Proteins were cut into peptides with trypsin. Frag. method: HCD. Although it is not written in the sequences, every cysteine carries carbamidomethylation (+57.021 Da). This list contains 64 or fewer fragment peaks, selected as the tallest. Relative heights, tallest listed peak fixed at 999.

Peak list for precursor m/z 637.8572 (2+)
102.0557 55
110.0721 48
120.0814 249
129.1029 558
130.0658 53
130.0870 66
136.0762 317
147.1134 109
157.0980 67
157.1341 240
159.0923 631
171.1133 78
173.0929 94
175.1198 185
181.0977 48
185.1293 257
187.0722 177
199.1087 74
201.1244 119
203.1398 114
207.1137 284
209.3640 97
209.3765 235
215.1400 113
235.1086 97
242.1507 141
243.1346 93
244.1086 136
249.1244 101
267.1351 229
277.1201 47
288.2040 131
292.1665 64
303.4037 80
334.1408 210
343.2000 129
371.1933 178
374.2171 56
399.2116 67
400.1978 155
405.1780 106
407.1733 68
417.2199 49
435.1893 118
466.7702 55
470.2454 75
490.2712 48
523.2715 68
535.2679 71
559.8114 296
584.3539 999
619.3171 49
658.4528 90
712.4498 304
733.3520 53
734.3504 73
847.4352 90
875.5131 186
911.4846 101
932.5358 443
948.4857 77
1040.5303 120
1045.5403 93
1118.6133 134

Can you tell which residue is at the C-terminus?
It is arginine (R).

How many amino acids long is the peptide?
Length: 11 residues.

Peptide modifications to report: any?
No.

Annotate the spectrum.
- 175.1198: y1 +R
- 374.2171: y3 +AQ
- 584.3539: y5 +PI
- 712.4498: y6 +K
- 875.5131: y7 +Y
- 932.5358: y8 +G
- 466.7702: y8²⁺
- 1118.6133: y9 +W
- 559.8114: y9²⁺
- 157.0980: b2 +GV
- 400.1978: b4 +WG
- 129.1029: a2
- 157.1341: int(IA-CO)
- 185.1293: int(IA)
- 244.1086: int(WG)
- 292.1665: int(YK)
- 407.1733: int(WGY)
- 535.2679: int(WGYK)
- 136.0762: Y immonium
- 159.0923: W immonium

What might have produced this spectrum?
* GVWGYKPIAQR | very high

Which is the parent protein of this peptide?
Probable 2-oxoadipate dehydrogenase complex component E1 homolog (Oadh, Q9VA02), residues 28 to 38.

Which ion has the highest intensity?
What appears at m/z 584.3539 is y5, namely the last 5 residues (PIAQR), charge 1+.

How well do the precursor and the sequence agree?
The mass error is +5.3 ppm, as the calculated m/z is 637.8538.